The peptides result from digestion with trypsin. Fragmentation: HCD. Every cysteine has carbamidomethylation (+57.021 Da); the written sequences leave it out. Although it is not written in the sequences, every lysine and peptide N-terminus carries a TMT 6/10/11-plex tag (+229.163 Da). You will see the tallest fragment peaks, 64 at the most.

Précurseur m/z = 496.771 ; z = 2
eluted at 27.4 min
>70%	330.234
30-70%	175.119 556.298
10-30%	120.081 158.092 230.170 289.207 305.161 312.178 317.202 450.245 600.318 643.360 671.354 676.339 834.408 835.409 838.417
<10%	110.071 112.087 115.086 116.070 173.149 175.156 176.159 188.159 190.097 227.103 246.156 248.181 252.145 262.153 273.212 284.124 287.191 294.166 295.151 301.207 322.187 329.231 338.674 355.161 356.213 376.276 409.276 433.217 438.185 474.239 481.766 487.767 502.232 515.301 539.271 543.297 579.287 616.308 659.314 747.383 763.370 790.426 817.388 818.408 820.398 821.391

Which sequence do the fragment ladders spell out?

For the precursor at m/z 496.771 in charge state 2+, the neutral mass is 991.527 Da.

y ladder, starting at 19.018 for water plus a proton, read from the C-terminus:
y1 175.119: +156.101 = R
y2 322.187: +147.068 = F
y 450.245: +128.058 = possibly Q, or A + G (order not shown)
y 579.287: +129.042 = E
y 676.339: +97.052 = P
From the end of the y ladder to the whole peptide (MH+): 316.20 = S with the terminal +229.16

b ladder, read from the N-terminal end, beginning with a proton (1.007):
b1 317.202: +316.195 = S with the terminal +229.16
b3 543.297: +226.095 = possibly E + P (order not shown)
b4 600.318: +57.021 = G
b5 671.354: +71.036 = A
Last b ion to MH+ minus water: 303.17 = possibly F + R (order not shown)

With a calculated mass of 991.529 Da, SPEGAFR is the matched peptide.

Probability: 99%
Ion assignments: [(112.09, "imm R-NH3"), (120.08, "imm F"), (158.09, "y1-NH3"), (175.12, "y1"), (230.17, "tag ion"), (284.12, "internal PEG"), (289.21, "a1"), (305.16, "y2-NH3"), (317.20, "b1"), (322.19, "y2"), (338.67, "y6(2+)"), (355.16, "internal PEGA"), (433.22, "y4-NH3"), (450.25, "y4"), (487.77, "prec-H2O(2+)"), (502.23, "internal PEGAF"), (515.30, "a3"), (543.30, "b3"), (579.29, "y5"), (600.32, "b4"), (643.36, "a5"), (659.31, "y6-NH3"), (671.35, "b5"), (676.34, "y6")]